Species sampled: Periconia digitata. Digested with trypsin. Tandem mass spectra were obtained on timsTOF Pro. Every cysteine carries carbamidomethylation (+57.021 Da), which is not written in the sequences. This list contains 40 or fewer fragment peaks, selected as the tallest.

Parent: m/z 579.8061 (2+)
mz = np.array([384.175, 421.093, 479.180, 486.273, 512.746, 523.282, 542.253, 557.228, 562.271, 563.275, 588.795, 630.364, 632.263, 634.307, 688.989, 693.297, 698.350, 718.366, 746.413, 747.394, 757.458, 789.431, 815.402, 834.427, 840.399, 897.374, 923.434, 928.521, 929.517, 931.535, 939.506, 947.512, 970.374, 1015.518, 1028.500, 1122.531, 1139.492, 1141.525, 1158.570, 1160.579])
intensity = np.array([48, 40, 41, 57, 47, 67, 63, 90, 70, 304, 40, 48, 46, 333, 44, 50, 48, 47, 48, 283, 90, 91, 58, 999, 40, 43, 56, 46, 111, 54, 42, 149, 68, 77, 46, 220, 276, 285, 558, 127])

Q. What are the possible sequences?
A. NPLSLADSVSR
Confidence in the match: 0.99

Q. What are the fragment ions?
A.
563.275 y5
634.307 y6
747.394 y7
834.427 y8
947.512 y9

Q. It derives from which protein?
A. Protein kinase domain-containing protein (PDIGIT_LOCUS2257, A0A9W4XEX5), residues 68 to 78.

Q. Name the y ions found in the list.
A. y5, y6, y7, y8 and y9.

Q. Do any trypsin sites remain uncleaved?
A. Missed cleavages: none.

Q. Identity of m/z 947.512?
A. The annotation at m/z 947.512 is y9, which stands for the last 9 residues (LSLADSVSR), charge 1+.